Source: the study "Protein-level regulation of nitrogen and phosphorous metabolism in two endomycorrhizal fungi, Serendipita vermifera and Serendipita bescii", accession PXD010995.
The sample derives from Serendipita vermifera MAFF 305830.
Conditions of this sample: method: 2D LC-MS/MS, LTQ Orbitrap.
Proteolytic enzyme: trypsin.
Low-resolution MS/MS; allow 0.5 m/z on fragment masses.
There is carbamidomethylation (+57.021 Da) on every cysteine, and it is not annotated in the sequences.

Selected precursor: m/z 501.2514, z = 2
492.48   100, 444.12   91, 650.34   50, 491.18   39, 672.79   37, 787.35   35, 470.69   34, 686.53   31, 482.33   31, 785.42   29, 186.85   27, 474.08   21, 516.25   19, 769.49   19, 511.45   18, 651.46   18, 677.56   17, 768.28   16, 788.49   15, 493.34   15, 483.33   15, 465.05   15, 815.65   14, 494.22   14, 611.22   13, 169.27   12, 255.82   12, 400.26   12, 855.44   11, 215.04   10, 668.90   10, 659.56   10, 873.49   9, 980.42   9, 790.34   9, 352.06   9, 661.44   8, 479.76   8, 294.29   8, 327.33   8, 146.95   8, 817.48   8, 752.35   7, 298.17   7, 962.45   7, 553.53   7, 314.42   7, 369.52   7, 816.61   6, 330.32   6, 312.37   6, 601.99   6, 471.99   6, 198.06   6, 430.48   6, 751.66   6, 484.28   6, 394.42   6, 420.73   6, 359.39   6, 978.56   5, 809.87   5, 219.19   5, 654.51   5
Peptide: DVDGVFLSK with a sodium ion in place of a proton (+21.982 Da) (unlocalised) (confidence 0.90)
Neutral mass: 1000.488 Da
Peak identities: y1 = 146.95; b2 = 215.04; b3 = 352.06; y7^2 = 394.42; y8^2 = 444.12; precursor-H2O^2 = 492.48; y6 = 650.34; y6 M+1 = 651.46; b7 = 768.28; y7 = 787.35; y7 M+1 = 788.49; b8 = 855.44